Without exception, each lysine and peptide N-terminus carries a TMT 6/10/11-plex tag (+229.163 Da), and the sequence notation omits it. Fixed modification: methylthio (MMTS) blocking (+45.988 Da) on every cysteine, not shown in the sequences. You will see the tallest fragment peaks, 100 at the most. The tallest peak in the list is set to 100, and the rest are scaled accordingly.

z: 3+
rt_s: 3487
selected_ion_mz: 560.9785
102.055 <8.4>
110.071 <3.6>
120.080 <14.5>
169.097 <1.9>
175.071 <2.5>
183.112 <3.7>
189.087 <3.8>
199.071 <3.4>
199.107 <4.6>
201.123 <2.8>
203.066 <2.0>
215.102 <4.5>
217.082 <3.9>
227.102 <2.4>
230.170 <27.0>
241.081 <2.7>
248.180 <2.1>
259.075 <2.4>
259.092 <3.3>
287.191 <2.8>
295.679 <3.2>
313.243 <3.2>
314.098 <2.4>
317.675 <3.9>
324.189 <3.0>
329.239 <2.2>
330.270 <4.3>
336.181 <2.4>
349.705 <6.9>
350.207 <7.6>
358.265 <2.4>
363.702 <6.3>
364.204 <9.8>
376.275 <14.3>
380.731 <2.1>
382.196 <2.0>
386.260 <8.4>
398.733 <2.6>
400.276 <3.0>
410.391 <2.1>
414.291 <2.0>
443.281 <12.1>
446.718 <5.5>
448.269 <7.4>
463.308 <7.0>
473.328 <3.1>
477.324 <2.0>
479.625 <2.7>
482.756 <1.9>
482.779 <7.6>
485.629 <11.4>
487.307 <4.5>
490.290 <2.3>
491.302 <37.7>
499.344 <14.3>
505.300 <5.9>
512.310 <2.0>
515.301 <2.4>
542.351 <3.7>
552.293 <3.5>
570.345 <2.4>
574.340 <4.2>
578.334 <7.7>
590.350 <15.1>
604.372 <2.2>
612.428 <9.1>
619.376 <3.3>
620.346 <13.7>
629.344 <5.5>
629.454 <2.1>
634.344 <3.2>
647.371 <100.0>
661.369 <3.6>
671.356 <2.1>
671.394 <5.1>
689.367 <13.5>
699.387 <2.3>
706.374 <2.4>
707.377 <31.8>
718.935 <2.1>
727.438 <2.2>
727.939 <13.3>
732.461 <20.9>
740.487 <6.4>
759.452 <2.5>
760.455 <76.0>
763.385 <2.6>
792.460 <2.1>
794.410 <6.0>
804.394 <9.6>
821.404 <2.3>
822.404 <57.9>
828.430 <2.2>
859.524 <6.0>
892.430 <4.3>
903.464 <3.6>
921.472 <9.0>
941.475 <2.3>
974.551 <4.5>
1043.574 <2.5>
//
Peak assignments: 102.055 imm E | 120.080 imm F | 175.071 DS-CO internal | 189.087 SE-CO internal | 199.071 SE-H2O internal | 203.066 DS internal | 215.102 VD internal | 217.082 SE internal | 230.170 whole tag | 287.191 b1 | 358.265 a2 | 386.260 b2 | 443.281 b3 | 487.307 EK internal | 491.302 y2 | 574.340 SEK internal | 590.350 b4 | 619.376 a5 | 620.346 y3 | 647.371 b5 | 689.367 y4-H2O | 707.377 y4 | 732.461 a6 | 760.455 b6 | 804.394 y5-H2O | 822.404 y5 | 859.524 b7 | 903.464 y6-H2O | 921.472 y6 | 974.551 b8 | 1043.574 b9-H2O
Possible identities:
1. GVGFGLVDSEKD	0.99
Elemental formula: C69[13C]8H123N15[15N]2O24; Calculated monoisotopic mass: 1679.9136 Da; Share of listed intensity explained: 64%; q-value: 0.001; Measured neutral mass: 1679.914 Da

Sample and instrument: Sample origin: Mus musculus. The protease used was trypsin. Spectrometer: Orbitrap Fusion Lumos.